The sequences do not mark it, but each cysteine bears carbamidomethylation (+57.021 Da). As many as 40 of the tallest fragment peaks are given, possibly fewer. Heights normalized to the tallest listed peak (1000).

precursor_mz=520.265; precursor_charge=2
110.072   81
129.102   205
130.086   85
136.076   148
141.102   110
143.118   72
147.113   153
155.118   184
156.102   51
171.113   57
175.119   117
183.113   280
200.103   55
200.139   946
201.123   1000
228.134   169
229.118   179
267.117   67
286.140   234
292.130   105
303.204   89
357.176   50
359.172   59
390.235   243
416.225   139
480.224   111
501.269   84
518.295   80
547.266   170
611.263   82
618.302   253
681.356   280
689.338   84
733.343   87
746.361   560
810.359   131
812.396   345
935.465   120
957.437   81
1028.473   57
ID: NLMYQSGVK 0.99
Elemental formula: C45H74N12O14S
Theoretical neutral mass: 1038.5168 Da
Bond coverage: 6 of 8
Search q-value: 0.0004
Measured neutral mass: 1038.515 Da
Residues the ladder does not order: N1-L2, G7-V8
Peaks accounted for:
* 129.102 = y1-H2O
* 130.086 = y1-NH3
* 136.076 = imm Y
* 147.113 = y1
* 200.139 = a2
* 228.134 = b2
* 303.204 = y3
* 359.172 = b3
* 390.235 = y4
* 501.269 = y5-NH3
* 518.295 = y5
* 681.356 = y6
* 812.396 = y7

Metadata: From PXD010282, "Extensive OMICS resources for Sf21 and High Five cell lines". The study covers Spodoptera frugiperda and Trichoplusia ni. Conditions of this sample: strain: Sf21; material: cells; extract: tryptic peptides, high pH reversed-phase prefractionated; method: MaxQuant Andromeda peak list, HCD FTMS. Digestion of the proteins employed trypsin. Peaks come from MaxQuant's processed lists, in which most multiply charged fragments are given as 1+.